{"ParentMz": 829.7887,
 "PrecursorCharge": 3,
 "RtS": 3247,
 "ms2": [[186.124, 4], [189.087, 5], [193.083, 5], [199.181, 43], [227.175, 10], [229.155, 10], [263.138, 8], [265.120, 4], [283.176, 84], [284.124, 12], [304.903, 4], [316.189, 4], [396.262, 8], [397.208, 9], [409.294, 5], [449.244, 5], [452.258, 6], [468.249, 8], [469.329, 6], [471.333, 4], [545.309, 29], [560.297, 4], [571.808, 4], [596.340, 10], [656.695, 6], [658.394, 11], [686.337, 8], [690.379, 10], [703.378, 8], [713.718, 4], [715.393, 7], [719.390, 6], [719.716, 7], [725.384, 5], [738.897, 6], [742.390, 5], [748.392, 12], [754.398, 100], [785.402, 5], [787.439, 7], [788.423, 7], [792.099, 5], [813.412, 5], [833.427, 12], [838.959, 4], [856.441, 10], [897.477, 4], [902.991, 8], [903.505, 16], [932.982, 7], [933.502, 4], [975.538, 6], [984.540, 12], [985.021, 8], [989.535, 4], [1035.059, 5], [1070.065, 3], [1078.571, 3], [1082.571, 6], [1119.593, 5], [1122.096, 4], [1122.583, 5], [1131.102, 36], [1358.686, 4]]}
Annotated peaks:
* 193.083 = y2 +SS
* 686.337 = y6
* 785.402 = y7 +V
* 856.441 = y8 +A
* 984.540 = y9 +K
* 571.808 = y11++ +GT
* 1358.686 = y13 +SE
* 833.427 = y16++ +HAV
* 897.477 = y17++ +K
* 932.982 = y18++ +A
* 989.535 = y19++ +L
* 1082.571 = y21++ +GE
* 1131.102 = y22++ +P
* 754.398 = y22+++
* 792.099 = y23+++ +L
* 227.175 = b2 +LL
* 1122.096 = y22-H2O++
* 1122.583 = y22-NH3++
* 199.181 = a2
* 284.124 = internal PGE
* 397.208 = internal LPGE
* 468.249 = internal PGELA
* 596.340 = internal PGELAK
Peptide: LLPGELAKHAVSEGTKAVTKYTSS
Probability: 99%
Modified residues: none | Molecular formula: C110H183N29O36 | Precursor error: +2.5 ppm | Matched intensity: 47% | Bond coverage: 14 of 23 | Measured neutral mass: 2486.344 Da

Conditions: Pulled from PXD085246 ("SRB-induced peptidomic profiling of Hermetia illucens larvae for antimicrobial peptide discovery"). The sample derives from Hermetia illucens. Sample conditions: material: whole larvae; time: fifth-instar larvae, 24 h after challenge; treatment: untreated control; extract: 8 M urea lysate, ultrafiltration filtrate (peptides). Measurement was carried out with no protease digestion. Data were collected with HCD fragmentation on Q Exactive HF-X.